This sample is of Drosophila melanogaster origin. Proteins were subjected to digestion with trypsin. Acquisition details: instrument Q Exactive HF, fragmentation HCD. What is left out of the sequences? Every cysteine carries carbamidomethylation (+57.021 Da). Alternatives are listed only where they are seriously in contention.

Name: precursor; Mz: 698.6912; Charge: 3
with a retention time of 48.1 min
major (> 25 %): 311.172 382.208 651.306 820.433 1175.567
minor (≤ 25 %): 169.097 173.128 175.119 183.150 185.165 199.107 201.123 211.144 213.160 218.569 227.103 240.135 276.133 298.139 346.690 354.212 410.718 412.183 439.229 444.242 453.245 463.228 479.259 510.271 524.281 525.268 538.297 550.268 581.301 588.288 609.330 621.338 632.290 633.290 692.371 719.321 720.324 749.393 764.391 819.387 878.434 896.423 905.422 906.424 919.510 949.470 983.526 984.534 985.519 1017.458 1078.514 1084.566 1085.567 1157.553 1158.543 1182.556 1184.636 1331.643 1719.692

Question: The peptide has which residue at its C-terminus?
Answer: The residue is arginine (R).

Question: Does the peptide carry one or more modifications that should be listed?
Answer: No, none.

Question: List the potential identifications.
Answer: PAAAAPAAAAGVPEANITSGGSSR - firm

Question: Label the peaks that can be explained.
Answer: 169.097 b2+ | 175.119 y1+ | 199.107 internal-PE-CO | 227.103 internal-PE | 240.135 b3+ | 298.139 internal-PEA | 311.172 b4+ | 354.212 a5+ | 382.208 b5+ | 412.183 internal-PEAN | 439.229 internal-PAAAAG | 463.228 y5+ | 479.259 b6+ | 525.268 internal-PEANI | 588.288 y12++ | 621.338 b8+ | 633.290 y7-H2O+ | 651.306 y7+ | 692.371 b9+ | 764.391 y8+ | 820.433 b11+ | 878.434 y9+ | 919.510 b12+ | 949.470 y10+ | 1078.514 y11+ | 1157.553 y12-H2O+ | 1158.543 y12-NH3+ | 1175.567 y12+